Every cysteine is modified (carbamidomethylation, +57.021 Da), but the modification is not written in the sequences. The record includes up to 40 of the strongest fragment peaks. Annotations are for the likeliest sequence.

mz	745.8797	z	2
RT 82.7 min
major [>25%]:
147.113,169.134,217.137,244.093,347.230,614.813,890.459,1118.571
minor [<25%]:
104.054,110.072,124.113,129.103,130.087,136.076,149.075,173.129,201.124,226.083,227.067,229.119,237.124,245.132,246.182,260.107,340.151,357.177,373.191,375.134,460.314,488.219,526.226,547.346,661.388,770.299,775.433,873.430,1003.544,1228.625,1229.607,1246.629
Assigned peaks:
imm(M)	104.05
y1-H2O	129.10
y1-NH3	130.09
y1	147.11
int(SI-CO)	173.13
int(SI)	201.12
a2	217.14
int(DL)	229.12
int(QD)	244.09
b2	245.13
y2	246.18
int(MQ)	260.11
y3	347.23
int(QDL)	357.18
b3	373.19
int(MQD)	375.13
y4	460.31
b4	488.22
y5	547.35
y11-H2O++	614.81
y6	661.39
y7	775.43
y8-NH3	873.43
y8	890.46
y9	1003.54
y10	1118.57
y11-H2O	1228.63
y11-NH3	1229.61
y11	1246.63
Match: LMQDLDNNSITVK (confidence 0.99)
Monoisotopic mass: 1489.7446 Da | Precursor error: +0.1 ppm | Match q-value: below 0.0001 | From protein: Pericentriolar material 1 protein (PCM1, Q15154) | Organism: Homo sapiens | Precursor neutral mass: 1489.745 Da

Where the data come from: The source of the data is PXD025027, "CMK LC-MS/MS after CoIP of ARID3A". In terms of species, the sample is from Homo sapiens. Recorded for this sample: strain: CMK; health: myeloid leukemia of Down syndrome (cell line); extract: anti-ARID3A pull-down. Protease for the digest: trypsin. Spectra were recorded on Q Exactive HF using HCD fragmentation.